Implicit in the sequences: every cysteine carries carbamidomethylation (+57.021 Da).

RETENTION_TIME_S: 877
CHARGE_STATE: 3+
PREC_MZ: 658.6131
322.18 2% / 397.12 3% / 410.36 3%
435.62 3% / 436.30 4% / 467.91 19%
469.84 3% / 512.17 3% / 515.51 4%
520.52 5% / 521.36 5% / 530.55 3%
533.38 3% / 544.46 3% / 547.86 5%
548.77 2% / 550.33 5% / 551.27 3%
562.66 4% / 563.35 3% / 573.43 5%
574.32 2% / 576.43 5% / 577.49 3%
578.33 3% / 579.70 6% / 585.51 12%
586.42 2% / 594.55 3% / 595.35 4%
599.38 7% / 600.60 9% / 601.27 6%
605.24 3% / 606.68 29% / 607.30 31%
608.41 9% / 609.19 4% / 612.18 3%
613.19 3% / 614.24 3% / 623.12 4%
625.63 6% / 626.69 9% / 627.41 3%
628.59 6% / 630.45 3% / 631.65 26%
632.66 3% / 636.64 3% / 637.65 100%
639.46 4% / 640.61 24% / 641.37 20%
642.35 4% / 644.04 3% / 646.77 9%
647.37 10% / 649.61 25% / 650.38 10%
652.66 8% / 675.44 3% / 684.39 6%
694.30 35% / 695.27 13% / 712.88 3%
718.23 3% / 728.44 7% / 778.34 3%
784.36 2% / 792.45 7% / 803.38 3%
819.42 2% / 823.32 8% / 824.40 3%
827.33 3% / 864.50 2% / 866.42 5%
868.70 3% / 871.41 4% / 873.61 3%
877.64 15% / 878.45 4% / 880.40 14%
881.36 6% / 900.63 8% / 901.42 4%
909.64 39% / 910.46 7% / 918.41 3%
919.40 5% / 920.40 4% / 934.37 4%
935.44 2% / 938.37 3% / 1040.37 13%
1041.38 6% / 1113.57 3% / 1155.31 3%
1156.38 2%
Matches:
  GVSM[Oxidation]KHYDCGESGNNFR - 0.99
Chemical formula: C80H120N26O29S2; Calculated monoisotopic mass: 1972.8156 Da; Explained intensity: 39%; Cleavages seen: 10 of 16; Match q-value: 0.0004; Cleavage: one end was not made by the enzyme; Order not shown by the fragments: G1-V2, S3-Y7, F16-R17
Fragment assignments: y2 at 322.18, y3 at 436.30, b8++ at 467.91, y4 at 550.33, b16+++ or y15-H2O+++ at 600.60, y15+++ at 606.68, y5 at 607.30, y5 13C at 608.41, b11-H2O++ at 631.65, b11++ at 640.61, y6 at 694.30, y6 13C at 695.27, b7 at 819.42, y7 at 823.32, y7 13C at 824.40, y8 at 880.40, y8 13C at 881.36, y15++ at 909.64, b8 at 934.37, b8 13C at 935.44, y9 at 1040.37, y9 13C at 1041.38

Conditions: Conditions of this sample: run type: standard; material: synthetic tryptic peptide pool. Precursors were fragmented using CID; instrument: Orbitrap Fusion ETD. Fragments were measured at unit resolution, so match them within 0.5 m/z. The sample consists of synthetic peptides.